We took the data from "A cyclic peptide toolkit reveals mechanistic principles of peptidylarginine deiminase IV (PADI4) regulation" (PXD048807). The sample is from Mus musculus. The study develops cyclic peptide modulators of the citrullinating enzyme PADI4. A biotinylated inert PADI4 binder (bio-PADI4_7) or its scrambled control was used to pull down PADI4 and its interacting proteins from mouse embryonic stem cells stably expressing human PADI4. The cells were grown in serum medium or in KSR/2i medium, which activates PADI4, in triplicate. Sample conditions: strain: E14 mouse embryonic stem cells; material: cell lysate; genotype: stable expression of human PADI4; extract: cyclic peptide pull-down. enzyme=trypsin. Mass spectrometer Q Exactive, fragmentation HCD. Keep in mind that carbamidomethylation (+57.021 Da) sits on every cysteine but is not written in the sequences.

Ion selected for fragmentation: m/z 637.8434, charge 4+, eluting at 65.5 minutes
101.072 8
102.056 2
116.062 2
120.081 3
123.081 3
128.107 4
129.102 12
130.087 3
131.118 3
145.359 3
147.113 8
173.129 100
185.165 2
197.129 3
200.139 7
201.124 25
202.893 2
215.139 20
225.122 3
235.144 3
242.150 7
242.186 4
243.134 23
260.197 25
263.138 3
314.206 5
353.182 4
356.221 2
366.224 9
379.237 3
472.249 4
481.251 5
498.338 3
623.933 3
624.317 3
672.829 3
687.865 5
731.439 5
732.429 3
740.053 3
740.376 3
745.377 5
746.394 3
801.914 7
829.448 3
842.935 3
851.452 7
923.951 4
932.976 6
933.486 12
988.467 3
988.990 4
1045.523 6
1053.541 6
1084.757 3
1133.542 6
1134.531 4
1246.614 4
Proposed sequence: TVLELQYVLDKLGDDDVRTDLK
Probability: 0.99
Modified residues: none | Elemental formula: C112H186N28O39 | Calculated mass: 2547.3432 Da | Precursor error: +0.5 ppm | Intensity explained: 78% | Backbone bonds with an ion: 13 of 21
Peaks accounted for: a2 (173.13); b2 (201.12); y2 (260.20); int LE (243.13); int LE-CO (215.14); y16(2+) M+1 (933.49); y1-H2O (129.10); y6(2+) (366.22); y1 (147.11); imm Q (101.07); int LQ (242.15); y15(2+) (851.45); y14(2+) (801.91); y10 (1133.54); y16(2+) (932.98); b3 (314.21); y8(2+) (481.25); y12(2+) (687.87); y6 (731.44); y13(2+) (745.38); y11 (1246.61); y8-H2O(2+) (472.25); y2-H2O (242.19); b15-H2O(2+) (842.94); int YV (263.14); b7-H2O (829.45); int LE-H2O (225.12); y1-NH3 (130.09); int YV-CO (235.14); imm E (102.06)